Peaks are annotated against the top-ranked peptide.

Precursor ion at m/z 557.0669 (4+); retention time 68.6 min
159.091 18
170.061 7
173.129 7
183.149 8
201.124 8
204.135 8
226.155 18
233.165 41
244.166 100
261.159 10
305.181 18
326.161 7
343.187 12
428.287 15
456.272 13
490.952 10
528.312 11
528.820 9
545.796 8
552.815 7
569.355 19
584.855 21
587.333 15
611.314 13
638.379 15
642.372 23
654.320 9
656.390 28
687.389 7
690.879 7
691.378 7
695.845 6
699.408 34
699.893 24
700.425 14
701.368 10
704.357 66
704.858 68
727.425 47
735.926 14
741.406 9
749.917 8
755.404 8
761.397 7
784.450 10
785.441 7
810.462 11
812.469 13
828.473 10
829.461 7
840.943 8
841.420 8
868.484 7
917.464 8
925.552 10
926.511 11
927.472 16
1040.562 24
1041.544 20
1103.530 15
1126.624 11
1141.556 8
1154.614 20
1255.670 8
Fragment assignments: 244.166 y2; 727.425 b6; 656.390 b5; 642.372 y12++; 584.855 y11++; 569.355 b4; 226.155 y2-H2O; 159.091 imm(W); 638.379 b5-H2O; 428.287 y4; 456.272 b3; 343.187 b2; 528.312 y10++; 810.462 b7-H2O; 828.473 b7; 741.406 y14-NH3++; 749.917 y14++; 840.943 b15-H2O++; 552.815 prec-NH3++++; 691.378 y13-NH3++ M+1; 326.161 b2-NH3; 785.441 y15++; 690.879 y13-NH3++
Leading candidate: WRILSATNDLDRVSAVALPK
P(correct): 0.99
Runners-up: n/a
PTMs: none | Formula: C99H165N29O29 | Precursor mass error: +2.6 ppm | Bond coverage: 11 of 19 | From protein: Mediator of RNA polymerase II transcription subunit 16 (MED16, Q9Y2X0) | Protein positions: 339-358 | Organism: Homo sapiens | Neutral mass: 2224.238 Da

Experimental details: Sample: Homo sapiens. Conditions of this sample: strain: U2OS; treatment: hydroxyurea; time: 24 h; extract: His10-SUMO-2 conjugate purification (denaturing). The enzyme used for digestion was trypsin. These are HCD spectra.